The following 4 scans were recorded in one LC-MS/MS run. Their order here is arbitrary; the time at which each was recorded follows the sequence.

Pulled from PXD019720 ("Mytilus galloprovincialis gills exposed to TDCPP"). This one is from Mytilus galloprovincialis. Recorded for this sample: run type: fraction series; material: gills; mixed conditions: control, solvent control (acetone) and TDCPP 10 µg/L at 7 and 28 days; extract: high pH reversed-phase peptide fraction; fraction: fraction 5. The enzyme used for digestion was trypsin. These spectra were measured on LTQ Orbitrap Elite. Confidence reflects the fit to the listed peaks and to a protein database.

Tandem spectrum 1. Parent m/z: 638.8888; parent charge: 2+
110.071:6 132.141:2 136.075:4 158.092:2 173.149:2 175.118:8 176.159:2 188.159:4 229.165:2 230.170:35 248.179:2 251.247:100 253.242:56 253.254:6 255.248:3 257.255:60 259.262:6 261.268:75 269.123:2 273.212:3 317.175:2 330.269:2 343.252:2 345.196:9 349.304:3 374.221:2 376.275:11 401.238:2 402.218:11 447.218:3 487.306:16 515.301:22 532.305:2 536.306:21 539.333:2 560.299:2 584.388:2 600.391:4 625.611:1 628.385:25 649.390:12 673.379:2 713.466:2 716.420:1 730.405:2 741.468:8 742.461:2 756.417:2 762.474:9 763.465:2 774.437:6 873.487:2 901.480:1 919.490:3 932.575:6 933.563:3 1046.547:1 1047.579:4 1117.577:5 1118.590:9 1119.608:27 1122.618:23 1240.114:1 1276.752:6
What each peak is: y1 = 376.275, y2 = 536.306, y3 = 649.390, y4 = 762.474, y6 = 932.575, b1 = 345.196, b2 = 402.218, b3 = 515.301, b4 = 628.385, b5 = 741.468, a2 = 374.221, a3 = 487.306, a4 = 600.391, cleaved tag = 230.170
Putative peptide: [TMT6plex]-N[Deamidated]GILIC[Carbamidomethyl]K[TMT6plex] - very high
Recorded at 115.4 min

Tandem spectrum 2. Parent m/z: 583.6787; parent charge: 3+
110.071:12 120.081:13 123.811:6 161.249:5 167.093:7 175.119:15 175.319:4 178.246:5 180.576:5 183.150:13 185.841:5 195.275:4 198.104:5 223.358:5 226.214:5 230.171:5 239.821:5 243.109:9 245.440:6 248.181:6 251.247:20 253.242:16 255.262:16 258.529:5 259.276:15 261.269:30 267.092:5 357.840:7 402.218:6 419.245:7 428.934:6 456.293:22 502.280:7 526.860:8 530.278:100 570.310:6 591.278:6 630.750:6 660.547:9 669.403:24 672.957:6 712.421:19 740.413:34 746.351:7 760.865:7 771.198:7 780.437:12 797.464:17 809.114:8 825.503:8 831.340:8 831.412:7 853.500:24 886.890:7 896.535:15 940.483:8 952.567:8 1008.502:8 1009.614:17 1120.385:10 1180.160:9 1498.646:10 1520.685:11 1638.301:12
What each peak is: y1 = 175.119, y4 = 456.293, y6 = 669.403, y7 = 797.464, y8 = 896.535, y9 = 1009.614, b2 = 402.218, b3 = 530.278, b5 = 740.413, b6 = 853.500, b7 = 952.567, y7-NH3 = 780.437, a3 = 502.280, a5 = 712.421, a6 = 825.503, int(QN) = 243.109, cleaved tag = 230.171
Putative peptide: [TMT6plex]-N[Deamidated]GQPLLVQNVPIAR - very high
Recorded at 132.9 min

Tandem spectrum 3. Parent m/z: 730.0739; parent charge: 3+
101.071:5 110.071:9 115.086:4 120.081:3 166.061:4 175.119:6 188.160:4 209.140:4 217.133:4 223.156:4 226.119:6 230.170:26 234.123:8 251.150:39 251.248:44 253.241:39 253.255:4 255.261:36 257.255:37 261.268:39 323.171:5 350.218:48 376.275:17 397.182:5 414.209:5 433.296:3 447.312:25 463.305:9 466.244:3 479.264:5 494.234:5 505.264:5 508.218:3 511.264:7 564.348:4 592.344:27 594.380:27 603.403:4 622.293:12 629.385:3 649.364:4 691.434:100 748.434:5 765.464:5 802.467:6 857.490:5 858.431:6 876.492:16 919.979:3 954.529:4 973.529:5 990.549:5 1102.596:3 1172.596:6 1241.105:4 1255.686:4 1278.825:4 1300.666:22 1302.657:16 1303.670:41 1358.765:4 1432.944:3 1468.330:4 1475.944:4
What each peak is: y1 = 376.275, y2 = 447.312, y3 = 594.380, y4 = 691.434, y7 = 990.549, b2 = 251.150, b3 = 350.218, b4 = 463.305, b5 = 592.344, b7 = 748.434, b8 = 876.492, b12 = 1255.686, y5-NH3 = 802.467, a2 = 223.156, a5 = 564.348, int(QP) = 226.119, int(QPP) = 323.171, int(PQGN) = 397.182, int(HVIE) = 479.264, int(PPQGN) = 494.234, int(PPQGNQ) = 622.293, Q immonium = 101.071, H immonium = 110.071, F immonium = 120.081, cleaved tag = 230.170
Putative peptide: LHVIEVGQPPQGNQPFAK[TMT6plex] - very high
Recorded at 108.9 min

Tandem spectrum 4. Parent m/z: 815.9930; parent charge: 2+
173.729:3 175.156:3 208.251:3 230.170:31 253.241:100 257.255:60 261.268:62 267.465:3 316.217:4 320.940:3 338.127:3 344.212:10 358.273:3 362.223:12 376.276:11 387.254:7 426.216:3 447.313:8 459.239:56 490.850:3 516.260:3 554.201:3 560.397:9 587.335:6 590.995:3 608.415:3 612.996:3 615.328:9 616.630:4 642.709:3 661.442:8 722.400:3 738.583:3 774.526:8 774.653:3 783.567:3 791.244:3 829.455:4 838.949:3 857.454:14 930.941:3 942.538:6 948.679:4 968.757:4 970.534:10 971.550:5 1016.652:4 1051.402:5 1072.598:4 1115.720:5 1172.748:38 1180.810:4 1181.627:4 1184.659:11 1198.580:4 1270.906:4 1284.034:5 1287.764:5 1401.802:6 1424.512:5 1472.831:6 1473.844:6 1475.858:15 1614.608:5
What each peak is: y1 = 376.276, y2 = 447.313, y3 = 560.397, y4 = 661.442, y5 = 774.526, y7 = 1016.652, y8 = 1115.720, y9 = 1172.748, y10 = 1287.764, b1 = 344.212, b2 = 459.239, b3 = 516.260, b4 = 615.328, b6 = 857.454, b7 = 970.534, b9 = 1184.659, a1 = 316.217, a4 = 587.335, a6 = 829.455, a7 = 942.538, cleaved tag = 230.170
Putative peptide: [TMT6plex]-NN[Deamidated]GVLELTLAK[TMT6plex] - very high
Recorded at 159.6 min